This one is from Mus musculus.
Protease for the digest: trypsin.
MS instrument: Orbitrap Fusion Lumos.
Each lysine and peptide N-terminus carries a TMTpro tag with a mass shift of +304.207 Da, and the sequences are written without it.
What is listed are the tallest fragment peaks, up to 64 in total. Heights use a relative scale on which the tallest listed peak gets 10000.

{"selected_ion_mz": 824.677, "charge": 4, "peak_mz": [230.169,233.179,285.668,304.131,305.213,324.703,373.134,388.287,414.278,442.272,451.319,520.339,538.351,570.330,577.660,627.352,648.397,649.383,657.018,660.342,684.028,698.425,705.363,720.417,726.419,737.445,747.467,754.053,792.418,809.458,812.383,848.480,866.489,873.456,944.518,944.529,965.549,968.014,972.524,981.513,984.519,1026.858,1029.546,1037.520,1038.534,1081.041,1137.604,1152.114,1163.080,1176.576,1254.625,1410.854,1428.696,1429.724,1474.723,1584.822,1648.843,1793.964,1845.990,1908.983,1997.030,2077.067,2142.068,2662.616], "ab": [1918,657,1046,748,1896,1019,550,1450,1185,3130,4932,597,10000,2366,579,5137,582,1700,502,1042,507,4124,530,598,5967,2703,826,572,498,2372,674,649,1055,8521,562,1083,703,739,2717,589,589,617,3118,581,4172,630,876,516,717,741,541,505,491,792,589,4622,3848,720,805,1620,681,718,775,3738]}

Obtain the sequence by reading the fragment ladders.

For precursor m/z 824.677 and charge 4+: neutral mass 3294.679 Da.

From the C-terminus, the y series, with water plus one proton (19.018) as its origin:
y1 451.319: +432.301 = K(+304.21)
y2 538.351: +87.032 = S
y4 737.445: +199.094 = a gap, perhaps A + Q
y5 866.489: +129.044 = E
y6 981.513: +115.024 = D
y7 1038.534: +57.021 = G
y8 1137.604: +99.070 = V
The whole peptide (MH+) lies 2158.08 above the last y ion, matching a stretch of undetermined residues

b ions in order from the N-terminus, measured from a proton (1.007):
b1 442.272: +441.265 = H with the terminal +304.21
b2 570.330: +128.058 = Q
b3 627.352: +57.022 = G
b4 726.419: +99.067 = V
b5 873.456: +147.037 = M(+15.99)
b6 972.524: +99.068 = V
b7 1029.546: +57.022 = G
b8 1176.576: +147.030 = M(+15.99)
b? 1793.964: +617.388 = a stretch of undetermined residues
b? 1908.983: +115.019 = D

b 1908.983 plus y 1137.604 differs from the neutral mass plus two protons by 250.11 = a gap, perhaps S + Y

From these steps alone: HQGVM(+15.99)VGM(+15.99)<gap 617.388>D<gap 250.11>VGDE<gap 199.094>SK.

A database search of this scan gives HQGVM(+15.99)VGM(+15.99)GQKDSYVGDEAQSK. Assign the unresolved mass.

617.388 Da is GQK(+304.21), whose residues add up to 617.382.
250.11 Da is SY, whose residues add up to 250.095.
199.094 Da is AQ, whose residues add up to 199.096.
Peptide mass: 3294.679 Da (calculated).

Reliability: confident
Explained peaks:
ion	m/z
b2 2+	285.67
int(GVM(+15.99))	304.13
cleaved tag	305.21
y3-H2O 2+	324.70
int(GDEA)	373.13
a1	414.28
b1	442.27
y1	451.32
y2-H2O	520.34
y2	538.35
b2	570.33
b3	627.35
y3-H2O	648.40
y3-NH3	649.38
a4	698.43
y4-NH3	720.42
b4	726.42
y4	737.45
b5-CH4SO	809.46
y5-H2O	848.48
y5	866.49
b5	873.46
a6	944.53
b7-CH4SO	965.55
y12 2+	968.01
b6	972.52
y6	981.51
b7	1029.55
y7	1038.53
y8	1137.60
b8	1176.58
b11	1793.96
b12	1908.98
b14-NH3	2142.07